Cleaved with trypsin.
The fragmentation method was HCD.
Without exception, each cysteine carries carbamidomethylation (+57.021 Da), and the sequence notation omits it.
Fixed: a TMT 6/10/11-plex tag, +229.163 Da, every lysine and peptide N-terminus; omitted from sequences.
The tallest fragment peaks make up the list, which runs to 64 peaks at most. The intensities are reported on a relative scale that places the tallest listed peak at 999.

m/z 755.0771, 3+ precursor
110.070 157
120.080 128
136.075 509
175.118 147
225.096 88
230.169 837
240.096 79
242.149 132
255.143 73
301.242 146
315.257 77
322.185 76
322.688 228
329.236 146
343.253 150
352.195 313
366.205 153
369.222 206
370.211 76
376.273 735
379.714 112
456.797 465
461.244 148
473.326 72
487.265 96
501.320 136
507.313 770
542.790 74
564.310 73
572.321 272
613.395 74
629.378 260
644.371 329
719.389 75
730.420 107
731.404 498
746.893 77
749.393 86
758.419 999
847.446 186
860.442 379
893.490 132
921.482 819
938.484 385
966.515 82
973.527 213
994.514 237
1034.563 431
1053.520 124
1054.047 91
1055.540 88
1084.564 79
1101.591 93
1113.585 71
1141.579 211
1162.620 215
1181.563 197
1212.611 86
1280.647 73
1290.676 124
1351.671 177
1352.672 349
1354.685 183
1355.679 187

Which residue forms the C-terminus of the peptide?
Residue: lysine (K).

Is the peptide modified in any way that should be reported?
No, there is none to report.

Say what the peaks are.
m/z 376.273: y1
m/z 507.313: y2
m/z 644.371: y3
m/z 322.688: y3++
m/z 731.404: y4
m/z 366.205: y4++
m/z 860.442: y5
m/z 973.527: y6
m/z 487.265: y6++
m/z 1101.591: y7
m/z 343.253: b1
m/z 501.320: b3
m/z 629.378: b4
m/z 758.419: b5
m/z 921.482: b6
m/z 1034.563: b7
m/z 1162.620: b8
m/z 1290.676: b9
m/z 1084.564: y7-NH3
m/z 1212.611: y8-NH3
m/z 315.257: a1
m/z 473.326: a3
m/z 730.420: a5
m/z 893.490: a6
m/z 749.393: prec-NH3+++
m/z 225.096: SH internal
m/z 242.149: LQ internal
m/z 110.070: imm. H
m/z 136.075: imm. Y
m/z 230.169: whole tag

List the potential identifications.
LGTQEYLQQLESHMK
Match probability: 99%

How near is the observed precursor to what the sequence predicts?
Against the calculated m/z of 755.0767, the error is +0.5 ppm.

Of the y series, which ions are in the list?
y1, y2, y3, y4, y5, y6 and y7.

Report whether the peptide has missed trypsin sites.
No.